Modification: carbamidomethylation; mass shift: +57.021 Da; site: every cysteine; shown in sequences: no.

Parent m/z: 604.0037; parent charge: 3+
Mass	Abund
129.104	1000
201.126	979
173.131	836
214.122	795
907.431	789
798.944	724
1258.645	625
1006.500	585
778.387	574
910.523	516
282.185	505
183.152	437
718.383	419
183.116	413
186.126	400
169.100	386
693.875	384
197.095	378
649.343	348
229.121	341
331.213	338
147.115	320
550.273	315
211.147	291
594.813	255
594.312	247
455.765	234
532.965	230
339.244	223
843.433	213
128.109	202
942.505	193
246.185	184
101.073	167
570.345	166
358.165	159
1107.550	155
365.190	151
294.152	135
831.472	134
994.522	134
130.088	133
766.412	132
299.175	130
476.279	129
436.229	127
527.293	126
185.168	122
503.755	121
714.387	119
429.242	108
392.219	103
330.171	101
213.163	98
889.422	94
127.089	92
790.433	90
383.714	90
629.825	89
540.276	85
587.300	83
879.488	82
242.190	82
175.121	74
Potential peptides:
#1 VNPIKPSNELNQTEVK	0.99
PTMs: none | Formula: C78H132N22O27 | Theoretical neutral mass: 1808.9632 Da | Mass error: +14.4 ppm | Intensity explained: 37% | Backbone bonds with an ion: 8 of 15 | Measured neutral mass: 1808.989 Da | Order not shown by the fragments: V1-N2, P3-I4, P6-E9, N11-Q12, T13-E14
Annotation: y1 +K (147.115) | y2 +V (246.185) | y4 +TE (476.279) | y6 +NQ (718.383) | y7 +L (831.472) | y11 (1258.645) | y11++ (629.825) | y12++ +K (693.875) | y14++ +PI (798.944) | y14+++ (532.965) | b2 +VN (214.122) | y1-H2O (129.104) | y1-NH3 (130.088) | y8-H2O (942.505) | y14-NH3++ (790.433) | b2-NH3 (197.095) | b3-NH3 (294.152) | a2 (186.126) | int(TEV) (330.171) | int(PIK) (339.244) | imm(Q) (101.073)
Probable co-eluting peptide: VTVEEVNAAM(ox)K (2+), giving b2 (201.126) | y3 (365.190) | b4 (429.242) | y4 (436.229) | y5 (550.273) | y6 (649.343) | y7 (778.387) | y8 (907.431) | y9 (1006.500) | y10 (1107.550)

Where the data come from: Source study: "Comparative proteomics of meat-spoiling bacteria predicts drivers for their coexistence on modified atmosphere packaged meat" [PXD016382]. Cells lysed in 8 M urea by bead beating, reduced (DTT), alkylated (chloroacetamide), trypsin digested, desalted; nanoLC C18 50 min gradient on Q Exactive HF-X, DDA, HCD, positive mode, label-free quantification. The sample: material: bacterial cells; medium: meat simulation medium; time: exponential growth phase. The protein sample was treated with trypsin for digestion. For these measurements the instrument was Q Exactive HF-X and fragmentation was done by HCD.